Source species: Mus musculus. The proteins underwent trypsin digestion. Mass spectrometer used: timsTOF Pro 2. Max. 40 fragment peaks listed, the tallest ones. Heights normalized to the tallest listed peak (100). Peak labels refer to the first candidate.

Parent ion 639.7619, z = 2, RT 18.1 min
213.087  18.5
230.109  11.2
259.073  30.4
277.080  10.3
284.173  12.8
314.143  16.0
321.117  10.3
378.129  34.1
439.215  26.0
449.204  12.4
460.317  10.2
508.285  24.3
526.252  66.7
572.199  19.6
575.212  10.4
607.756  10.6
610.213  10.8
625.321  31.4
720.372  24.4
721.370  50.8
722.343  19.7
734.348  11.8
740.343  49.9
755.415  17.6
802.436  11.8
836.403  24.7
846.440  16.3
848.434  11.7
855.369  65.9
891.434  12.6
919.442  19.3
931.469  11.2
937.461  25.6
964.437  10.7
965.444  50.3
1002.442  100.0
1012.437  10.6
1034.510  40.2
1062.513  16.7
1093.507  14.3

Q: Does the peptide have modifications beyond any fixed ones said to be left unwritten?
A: Yes. What should be reported: oxidation on M2.

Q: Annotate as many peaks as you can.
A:
ion	m/z
y8	1002.442
y4	526.252
y7	855.369
y6	740.343
internal-FDD	378.129
y5	625.321
b2-H2O	259.073
y3	439.215
y6-H2O	722.343
b2-CH4SO	213.087
b2	277.080

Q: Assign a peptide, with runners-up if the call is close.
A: EM(ox)FDDVSYEK - 99%